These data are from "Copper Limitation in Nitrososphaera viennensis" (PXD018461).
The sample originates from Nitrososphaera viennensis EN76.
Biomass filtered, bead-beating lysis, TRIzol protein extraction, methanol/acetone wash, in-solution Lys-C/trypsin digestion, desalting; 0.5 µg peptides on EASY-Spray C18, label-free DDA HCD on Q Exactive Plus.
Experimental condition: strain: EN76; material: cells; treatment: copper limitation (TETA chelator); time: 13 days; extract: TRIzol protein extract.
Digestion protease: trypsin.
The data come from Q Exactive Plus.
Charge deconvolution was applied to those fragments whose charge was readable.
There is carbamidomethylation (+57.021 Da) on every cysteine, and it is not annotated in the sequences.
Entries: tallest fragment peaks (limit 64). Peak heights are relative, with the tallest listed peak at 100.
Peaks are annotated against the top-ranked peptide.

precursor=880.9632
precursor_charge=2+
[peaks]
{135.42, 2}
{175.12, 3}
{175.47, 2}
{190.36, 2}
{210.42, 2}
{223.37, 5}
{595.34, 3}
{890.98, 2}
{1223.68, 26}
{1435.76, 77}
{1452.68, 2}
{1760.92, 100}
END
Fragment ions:
* 175.12 = y1 +R
* 1223.68 = y10
* 1435.76 = y12 +PD
* 1760.92 = precursor
Potential peptides: {"PIDPDFPRNHQVIGR": "60%", "anything else": "40%"}
Precursor neutral mass: 1759.912 Da